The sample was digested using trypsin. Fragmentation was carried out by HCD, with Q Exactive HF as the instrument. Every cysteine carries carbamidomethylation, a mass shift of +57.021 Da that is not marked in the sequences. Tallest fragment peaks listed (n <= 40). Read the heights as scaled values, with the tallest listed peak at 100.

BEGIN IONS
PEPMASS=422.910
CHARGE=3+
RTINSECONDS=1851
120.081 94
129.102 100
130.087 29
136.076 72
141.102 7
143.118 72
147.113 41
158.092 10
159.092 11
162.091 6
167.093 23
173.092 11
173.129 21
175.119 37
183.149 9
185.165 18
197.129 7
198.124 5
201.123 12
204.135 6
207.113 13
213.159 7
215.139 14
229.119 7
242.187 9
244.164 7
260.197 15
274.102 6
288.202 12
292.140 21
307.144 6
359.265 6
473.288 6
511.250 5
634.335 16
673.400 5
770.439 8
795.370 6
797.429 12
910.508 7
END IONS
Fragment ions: {"y1 +K": 147.113, "y2 +I": 260.197, "y3 +V": 359.265, "b2 +KL": 242.187, "b6": 795.370, "y1-H2O": 129.102, "y1-NH3": 130.087, "Y immonium": 136.076}
Potential peptides:
1) KLM[+15.9949]QYDIVIK: 99%
Elemental formula: C58H99N13O16S
Calculated monoisotopic mass: 1265.7053 Da
Bond coverage: 5 of 9
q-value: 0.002
Order taken from the database: K1-L2, M3-D6